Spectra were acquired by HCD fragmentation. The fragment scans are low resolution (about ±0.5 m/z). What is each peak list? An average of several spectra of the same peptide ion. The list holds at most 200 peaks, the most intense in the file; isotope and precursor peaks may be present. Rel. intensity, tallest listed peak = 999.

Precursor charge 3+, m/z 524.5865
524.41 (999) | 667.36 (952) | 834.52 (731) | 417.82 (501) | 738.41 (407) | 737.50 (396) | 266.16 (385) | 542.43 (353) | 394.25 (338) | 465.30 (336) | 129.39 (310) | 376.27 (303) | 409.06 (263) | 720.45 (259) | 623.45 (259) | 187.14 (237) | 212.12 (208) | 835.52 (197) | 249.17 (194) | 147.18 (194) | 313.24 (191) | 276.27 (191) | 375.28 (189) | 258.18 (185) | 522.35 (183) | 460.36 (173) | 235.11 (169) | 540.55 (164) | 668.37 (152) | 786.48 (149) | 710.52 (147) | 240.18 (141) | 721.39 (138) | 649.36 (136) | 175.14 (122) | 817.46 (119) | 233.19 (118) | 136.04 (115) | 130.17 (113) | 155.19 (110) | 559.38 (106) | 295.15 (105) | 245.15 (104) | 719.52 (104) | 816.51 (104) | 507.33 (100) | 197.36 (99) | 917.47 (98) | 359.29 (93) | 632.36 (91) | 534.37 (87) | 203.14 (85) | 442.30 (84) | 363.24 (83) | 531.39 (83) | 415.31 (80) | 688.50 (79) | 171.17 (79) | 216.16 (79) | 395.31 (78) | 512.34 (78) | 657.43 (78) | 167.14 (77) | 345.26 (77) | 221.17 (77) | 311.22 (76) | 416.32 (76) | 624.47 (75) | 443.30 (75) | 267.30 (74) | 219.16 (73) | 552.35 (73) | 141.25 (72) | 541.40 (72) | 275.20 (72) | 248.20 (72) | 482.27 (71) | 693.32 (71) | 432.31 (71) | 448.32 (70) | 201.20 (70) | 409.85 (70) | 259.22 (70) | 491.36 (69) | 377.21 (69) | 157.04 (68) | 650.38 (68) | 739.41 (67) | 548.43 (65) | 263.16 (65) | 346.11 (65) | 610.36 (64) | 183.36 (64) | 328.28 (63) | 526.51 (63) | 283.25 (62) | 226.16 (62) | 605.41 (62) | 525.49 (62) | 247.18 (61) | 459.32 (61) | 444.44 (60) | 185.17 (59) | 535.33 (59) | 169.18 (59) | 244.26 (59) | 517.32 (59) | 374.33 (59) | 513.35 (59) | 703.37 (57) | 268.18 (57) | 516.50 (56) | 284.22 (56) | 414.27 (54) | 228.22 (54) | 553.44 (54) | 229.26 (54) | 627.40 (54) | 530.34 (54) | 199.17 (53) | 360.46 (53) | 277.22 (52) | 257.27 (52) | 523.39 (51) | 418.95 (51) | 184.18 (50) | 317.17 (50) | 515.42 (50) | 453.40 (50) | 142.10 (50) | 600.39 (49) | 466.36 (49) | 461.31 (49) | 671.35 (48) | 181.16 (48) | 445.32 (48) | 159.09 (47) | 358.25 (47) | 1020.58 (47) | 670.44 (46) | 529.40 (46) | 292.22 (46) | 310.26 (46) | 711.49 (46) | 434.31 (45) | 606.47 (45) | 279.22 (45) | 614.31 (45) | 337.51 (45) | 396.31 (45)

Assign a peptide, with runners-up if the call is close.
HQQASDAPNTFVEK
P(correct): 0.99

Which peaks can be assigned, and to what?
147.18 y1, 276.27 y2, 375.28 y3, 522.35 y4, 623.45 y5, 737.50 y6, 834.52 y7, 417.82 y7^2, 1020.58 y9, 266.16 b2, 394.25 b3, 465.30 b4, 233.19 b4^2, 552.35 b5, 667.36 b6, 738.41 b7, 258.18 y2-18, 605.41 y5-18, 248.20 b2-18, 249.17 b2-17, 376.27 b3-18, 448.32 b4-17, 720.45 y6-17 or b7-18, 817.46 b8-18 or y7-17, 395.31 b3 13C, 466.36 b4 13C, 523.39 y4 13C, 624.47 y5 13C, 668.37 b6 13C, 739.41 b7 13C